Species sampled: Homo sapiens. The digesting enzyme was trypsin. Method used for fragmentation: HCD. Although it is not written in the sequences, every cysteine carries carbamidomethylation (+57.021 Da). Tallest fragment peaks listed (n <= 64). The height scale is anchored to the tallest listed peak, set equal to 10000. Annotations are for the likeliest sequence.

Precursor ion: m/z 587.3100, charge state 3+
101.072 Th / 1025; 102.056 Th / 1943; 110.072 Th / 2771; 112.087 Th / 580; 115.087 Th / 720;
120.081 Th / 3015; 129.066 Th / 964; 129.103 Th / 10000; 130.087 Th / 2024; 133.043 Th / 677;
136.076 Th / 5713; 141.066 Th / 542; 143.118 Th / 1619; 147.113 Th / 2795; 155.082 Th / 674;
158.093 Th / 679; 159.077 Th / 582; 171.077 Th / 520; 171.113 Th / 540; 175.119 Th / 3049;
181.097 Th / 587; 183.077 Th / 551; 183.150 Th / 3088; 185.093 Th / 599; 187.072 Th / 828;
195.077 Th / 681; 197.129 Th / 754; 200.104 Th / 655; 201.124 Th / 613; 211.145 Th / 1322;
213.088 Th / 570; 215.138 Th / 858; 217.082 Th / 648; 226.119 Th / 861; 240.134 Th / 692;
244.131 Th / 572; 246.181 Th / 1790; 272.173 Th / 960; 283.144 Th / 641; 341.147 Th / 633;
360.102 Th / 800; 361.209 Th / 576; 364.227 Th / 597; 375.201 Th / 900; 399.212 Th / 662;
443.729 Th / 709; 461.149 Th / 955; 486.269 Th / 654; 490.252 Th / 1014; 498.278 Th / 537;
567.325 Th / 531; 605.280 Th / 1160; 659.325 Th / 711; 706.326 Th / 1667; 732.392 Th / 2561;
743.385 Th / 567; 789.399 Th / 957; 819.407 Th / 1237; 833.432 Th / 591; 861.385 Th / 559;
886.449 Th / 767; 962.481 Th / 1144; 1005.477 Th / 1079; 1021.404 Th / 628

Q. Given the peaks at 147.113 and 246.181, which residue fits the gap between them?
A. Subtraction gives 99.068, which matches the residue mass of valine (V) (99.068).

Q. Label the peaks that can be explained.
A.
y1 147.113
y2 246.181
y3 361.209
y4 490.252
y5 605.280
y6 706.326
y7 819.407
y9 1005.477
b2 244.131
b4 486.269
y1-H2O 129.103
y1-NH3 130.087
b2-H2O 226.119
b3-NH3 341.147
b3-NH3^2 171.077
b5-H2O 567.325
internal DED 360.102
internal TDED 461.149
immonium E 102.056

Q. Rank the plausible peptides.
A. KDNKVAVGELTDEDVK
Certainty: 99%
Next best: none

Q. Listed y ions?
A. y1, y2, y3, y4, y5, y6, y7 and y9.

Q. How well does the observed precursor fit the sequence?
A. The expected m/z is 587.3073, making the error +4.7 ppm.

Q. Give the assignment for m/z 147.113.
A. m/z 147.113, ion y1, the last residue (K), charge 1+.